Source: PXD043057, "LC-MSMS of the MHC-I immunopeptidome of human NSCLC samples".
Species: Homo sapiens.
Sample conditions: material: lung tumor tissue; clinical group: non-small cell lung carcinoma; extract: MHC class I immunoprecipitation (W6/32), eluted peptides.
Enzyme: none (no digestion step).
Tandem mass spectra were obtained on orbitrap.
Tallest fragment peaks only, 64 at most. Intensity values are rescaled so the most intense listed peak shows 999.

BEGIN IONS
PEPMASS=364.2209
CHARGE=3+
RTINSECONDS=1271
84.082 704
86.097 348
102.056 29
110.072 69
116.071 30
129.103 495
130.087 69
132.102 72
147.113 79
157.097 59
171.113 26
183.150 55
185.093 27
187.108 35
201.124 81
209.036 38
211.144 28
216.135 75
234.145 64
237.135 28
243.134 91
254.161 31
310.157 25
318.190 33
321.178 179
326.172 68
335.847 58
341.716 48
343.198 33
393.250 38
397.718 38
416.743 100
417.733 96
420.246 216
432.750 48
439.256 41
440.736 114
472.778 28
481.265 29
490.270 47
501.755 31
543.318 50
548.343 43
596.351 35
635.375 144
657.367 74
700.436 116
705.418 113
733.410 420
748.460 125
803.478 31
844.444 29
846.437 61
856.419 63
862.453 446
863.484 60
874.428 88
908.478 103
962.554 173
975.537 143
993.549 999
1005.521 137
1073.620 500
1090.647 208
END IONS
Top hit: KVDISKVSSK
Estimated confidence: secure
Formula: C47H87N13O16
Calculated monoisotopic mass: 1089.6394 Da
Bond coverage: 9 of 9
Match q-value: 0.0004
Protein match: Microtubule-associated protein 4 (MAP4, P27816)
Taxon: Homo sapiens
Fragment ions: 84.082 K-17 immonium, 86.097 L/I immonium, 129.103 y_1-18, 130.087 y_1-17, 147.113 y_1, 211.144 b_2-17, 216.135 y_2-18, 234.145 y_2, 318.190 y_6(2+), 321.178 y_3, 326.172 b_3-17, 343.198 b_3, 420.246 y_4, 439.256 b_4-17, 472.778 b_9(2+), 543.318 b_5, 548.343 y_5, 635.375 y_6, 748.460 y_7, 863.484 y_8, 962.554 y_9, 1090.647 p